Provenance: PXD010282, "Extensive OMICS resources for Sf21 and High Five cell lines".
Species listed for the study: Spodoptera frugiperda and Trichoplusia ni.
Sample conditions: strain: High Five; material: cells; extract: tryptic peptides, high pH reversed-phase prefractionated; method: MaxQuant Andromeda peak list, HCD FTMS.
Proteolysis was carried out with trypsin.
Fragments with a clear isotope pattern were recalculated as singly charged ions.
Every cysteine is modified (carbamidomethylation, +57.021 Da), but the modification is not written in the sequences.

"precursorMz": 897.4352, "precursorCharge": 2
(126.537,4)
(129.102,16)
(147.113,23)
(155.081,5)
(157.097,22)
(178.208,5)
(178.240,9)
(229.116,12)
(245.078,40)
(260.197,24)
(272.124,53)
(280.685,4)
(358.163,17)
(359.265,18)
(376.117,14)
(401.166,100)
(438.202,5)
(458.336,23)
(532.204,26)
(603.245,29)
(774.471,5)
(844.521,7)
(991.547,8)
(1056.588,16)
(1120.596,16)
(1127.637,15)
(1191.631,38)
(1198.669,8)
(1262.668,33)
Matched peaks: y1 +K (147.113), y2 +L (260.197), y3 +V (359.265), y4 +V (458.336), y8 (844.521), y9 +M(ox) (991.547), y10 +E (1120.596), y11 +A (1191.631), y12 +A (1262.668), b1 +(carb)-L (157.097), b2 +D (272.124), b3 +E (401.166), b4 +M (532.204), b5 +A (603.245), y10-CH4SO (1056.588), y11-CH4SO (1127.637), y12-CH4SO (1198.669), a1 (129.102), internal DE (245.078), internal DEM (376.117)
ID: (carb)-LDEMAAEM(ox)ADSIVVLK - 90%
Modifications: carbamylation on the N-terminus and oxidation on M8
Theoretical neutral mass: 1792.8587 Da
Precursor error: -1.6 ppm
Intensity explained: 89%
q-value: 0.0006
Precursor neutral mass: 1792.856 Da
Stretches of unproven order: A9-I12